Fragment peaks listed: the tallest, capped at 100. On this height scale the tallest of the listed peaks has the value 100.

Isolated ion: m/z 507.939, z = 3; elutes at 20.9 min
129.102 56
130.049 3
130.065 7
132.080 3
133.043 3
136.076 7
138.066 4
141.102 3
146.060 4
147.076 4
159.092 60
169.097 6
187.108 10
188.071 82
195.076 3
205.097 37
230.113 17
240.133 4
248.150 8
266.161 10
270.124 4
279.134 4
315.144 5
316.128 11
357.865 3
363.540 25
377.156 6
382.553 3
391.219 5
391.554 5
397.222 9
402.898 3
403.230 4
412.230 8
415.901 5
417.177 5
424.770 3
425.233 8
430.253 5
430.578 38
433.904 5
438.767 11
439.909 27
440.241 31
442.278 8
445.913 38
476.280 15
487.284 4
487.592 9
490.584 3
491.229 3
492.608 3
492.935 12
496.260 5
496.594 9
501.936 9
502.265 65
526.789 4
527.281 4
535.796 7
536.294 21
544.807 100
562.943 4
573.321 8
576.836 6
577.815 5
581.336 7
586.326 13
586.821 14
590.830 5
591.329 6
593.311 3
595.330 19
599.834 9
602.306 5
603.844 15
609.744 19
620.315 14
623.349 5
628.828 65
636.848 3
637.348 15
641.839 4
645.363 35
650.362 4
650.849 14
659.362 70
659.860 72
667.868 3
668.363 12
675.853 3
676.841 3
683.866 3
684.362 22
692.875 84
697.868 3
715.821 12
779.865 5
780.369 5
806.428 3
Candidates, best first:
* HKAIRRNPDTQW | very strong, 99%
Modifications: none
Molecular formula: C66H104N24O18
Theoretical neutral mass: 1520.7960 Da
Protein match: Large ribosomal subunit protein eL15 (RPL15, P61313)
Location: 139-150
Order not shown by the fragments: I4-N7, P8-D9
Peak identities: 205.097 y1 | 593.311 y9^2 | 628.828 y10^2 | 692.875 y11^2 | 266.161 b2 | 438.767 b7^2 | 544.807 b9^2 | 595.330 b10^2 | 659.362 b11^2 | 315.144 y2-H2O | 316.128 y2-NH3 | 417.177 y3-NH3 | 620.315 y10-NH3^2 | 683.866 y11-H2O^2 | 684.362 y11-NH3^2 | 248.150 b2-H2O | 430.253 b7-NH3^2 | 536.294 b9-NH3^2 | 586.326 b10-H2O^2 | 586.821 b10-NH3^2 | 650.849 b11-NH3^2 | 501.936 precursor-H2O^3 | 502.265 precursor-NH3^3 | 230.113 internal-TQ | 159.092 imm(W) | 659.860 b11^2 isotope

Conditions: Sample source (organism): Homo sapiens. Conditions of this sample: strain: HEK 293T; extract: chymotrypsin digest. Digestion enzyme: chymotrypsin. For these measurements the instrument was Q Exactive and fragmentation was done by HCD.